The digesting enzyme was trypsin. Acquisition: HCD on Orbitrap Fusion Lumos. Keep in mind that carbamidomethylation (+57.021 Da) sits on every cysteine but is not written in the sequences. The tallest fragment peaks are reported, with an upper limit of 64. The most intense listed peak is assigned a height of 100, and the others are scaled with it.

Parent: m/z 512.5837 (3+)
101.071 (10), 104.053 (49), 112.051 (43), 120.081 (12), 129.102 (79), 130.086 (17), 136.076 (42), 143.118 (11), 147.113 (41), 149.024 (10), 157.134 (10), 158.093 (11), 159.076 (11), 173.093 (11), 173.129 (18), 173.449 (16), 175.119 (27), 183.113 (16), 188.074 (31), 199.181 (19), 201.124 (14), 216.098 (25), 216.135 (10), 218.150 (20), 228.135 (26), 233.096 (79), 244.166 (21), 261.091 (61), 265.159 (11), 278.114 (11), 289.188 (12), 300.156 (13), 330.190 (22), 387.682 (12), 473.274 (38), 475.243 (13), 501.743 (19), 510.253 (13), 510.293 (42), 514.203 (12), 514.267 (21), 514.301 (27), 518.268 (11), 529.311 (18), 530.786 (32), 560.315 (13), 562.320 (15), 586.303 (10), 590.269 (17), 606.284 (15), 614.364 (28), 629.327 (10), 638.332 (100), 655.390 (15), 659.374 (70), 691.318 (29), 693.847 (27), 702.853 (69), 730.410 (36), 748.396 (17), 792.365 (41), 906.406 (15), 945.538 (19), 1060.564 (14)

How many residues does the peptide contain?
15 residues long.

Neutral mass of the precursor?
In daltons, 1534.729, from (m/z − 1.00728) × 3.

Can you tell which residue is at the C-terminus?
Lysine [K].

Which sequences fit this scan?
MESQN(deam)SKAPSSVAAK (confidence 99%)

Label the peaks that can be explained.
638.332 → y13^2
129.102 → y1-H2O
233.096 → a2
659.374 → y7
702.853 → y14^2
261.091 → b2
104.053 → M immonium
147.113 → y1
473.274 → y10^2
730.410 → y8
530.786 → y11^2
693.847 → y14-H2O^2
216.098 → int. SQ
330.190 → y7^2
218.150 → y2
945.538 → y10
130.086 → y1-NH3
562.320 → y6
1060.564 → y11
201.124 → y2-NH3
289.188 → y3
629.327 → y13-H2O^2
216.135 → int. SK
586.303 → y12-NH3^2
101.071 → Q immonium